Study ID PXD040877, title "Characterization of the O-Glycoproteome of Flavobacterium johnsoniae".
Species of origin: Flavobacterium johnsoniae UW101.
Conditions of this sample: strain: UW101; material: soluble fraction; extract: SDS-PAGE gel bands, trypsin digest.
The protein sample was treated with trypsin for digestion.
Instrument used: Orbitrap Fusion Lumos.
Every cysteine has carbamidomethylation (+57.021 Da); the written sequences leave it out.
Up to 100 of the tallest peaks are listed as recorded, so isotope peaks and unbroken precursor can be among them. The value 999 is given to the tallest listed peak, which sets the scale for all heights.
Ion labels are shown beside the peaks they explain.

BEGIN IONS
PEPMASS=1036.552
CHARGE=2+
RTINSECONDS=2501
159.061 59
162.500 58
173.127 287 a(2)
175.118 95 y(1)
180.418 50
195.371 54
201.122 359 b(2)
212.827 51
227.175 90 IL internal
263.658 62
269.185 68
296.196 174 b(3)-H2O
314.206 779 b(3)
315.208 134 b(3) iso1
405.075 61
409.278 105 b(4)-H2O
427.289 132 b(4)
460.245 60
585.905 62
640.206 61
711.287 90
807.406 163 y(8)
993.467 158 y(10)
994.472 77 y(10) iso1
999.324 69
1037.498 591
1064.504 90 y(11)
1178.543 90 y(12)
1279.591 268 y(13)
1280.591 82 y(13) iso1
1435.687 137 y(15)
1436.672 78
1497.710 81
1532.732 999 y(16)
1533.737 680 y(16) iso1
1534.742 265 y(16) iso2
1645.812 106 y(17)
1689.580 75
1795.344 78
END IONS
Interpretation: SILLLPGVTNAGEGASGFNVR
Assignment confidence: almost certain, 99%
Modifications: none
Formula: C91H150N26O29
Bond coverage: 11 of 20
Protein: isocitrate dehydrogenase (NADP(+)) (Fjoh_2180, A5FHV3)
Residues: 150-170
Organism: Flavobacterium johnsoniae
Neutral mass: 2071.089 Da
Stretches of unproven order: S1-I2, G7-V8, G12-E13, G14-V20